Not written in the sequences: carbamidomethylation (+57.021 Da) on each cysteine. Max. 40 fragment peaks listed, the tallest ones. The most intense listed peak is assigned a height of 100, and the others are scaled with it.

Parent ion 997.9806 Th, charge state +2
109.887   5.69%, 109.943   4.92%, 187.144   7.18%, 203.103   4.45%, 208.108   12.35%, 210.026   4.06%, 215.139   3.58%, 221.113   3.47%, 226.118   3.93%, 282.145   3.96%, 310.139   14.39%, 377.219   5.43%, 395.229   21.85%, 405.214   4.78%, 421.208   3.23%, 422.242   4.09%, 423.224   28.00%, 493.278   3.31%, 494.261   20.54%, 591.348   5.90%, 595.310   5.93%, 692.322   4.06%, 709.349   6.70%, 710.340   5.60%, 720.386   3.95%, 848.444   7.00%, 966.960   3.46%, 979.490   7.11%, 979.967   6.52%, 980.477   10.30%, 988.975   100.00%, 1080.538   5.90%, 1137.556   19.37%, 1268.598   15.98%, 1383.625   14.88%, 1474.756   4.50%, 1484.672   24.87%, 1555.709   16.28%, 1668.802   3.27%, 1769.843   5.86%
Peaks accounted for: 187.144 = internal TL-CO | 203.103 = y2-H2O | 208.108 = b2-H2O | 215.139 = internal TL | 221.113 = y2 | 226.118 = b2 | 310.139 = b3-NH3 | 422.242 = b4-H2O | 423.224 = b4-NH3 | 493.278 = b5-H2O | 494.261 = b5-NH3 | 591.348 = y5 | 595.310 = b6-NH3 | 692.322 = y12++ | 709.349 = b7-H2O | 710.340 = b7-NH3 | 720.386 = y6 | 848.444 = y7 | 979.490 = y8 | 988.975 = parent-H2O++ | 1080.538 = y9 | 1137.556 = y10 | 1268.598 = y11 | 1383.625 = y12 | 1484.672 = y13 | 1555.709 = y14 | 1668.802 = y15 | 1769.843 = y16
Interpretation: QPTLATDMGTMQERITTT, 0.99
Formula: C81H139N23O31S2
Calculated monoisotopic mass: 1993.9449 Da
Precursor mass error: +0.9 ppm
Protein match: ATP synthase F(1) complex subunit beta, mitochondrial (ATP5F1B, P06576)
Taxon: Homo sapiens
Observed mass: 1993.947 Da
Residues the ladder does not order: Q1-P2, R14-T16

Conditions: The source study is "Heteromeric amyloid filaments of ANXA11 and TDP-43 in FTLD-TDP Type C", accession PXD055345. Derived from Homo sapiens. Sample conditions: material: prefrontal cortex, sarkosyl-insoluble filament extract; clinical group: FTLD-TDP type C; extract: sarkosyl-insoluble, chymotrypsin digest; fraction: 3. enzyme=chymotrypsin. The peptide ions were fragmented by HCD; the mass spectrometer was Q Exactive Plus.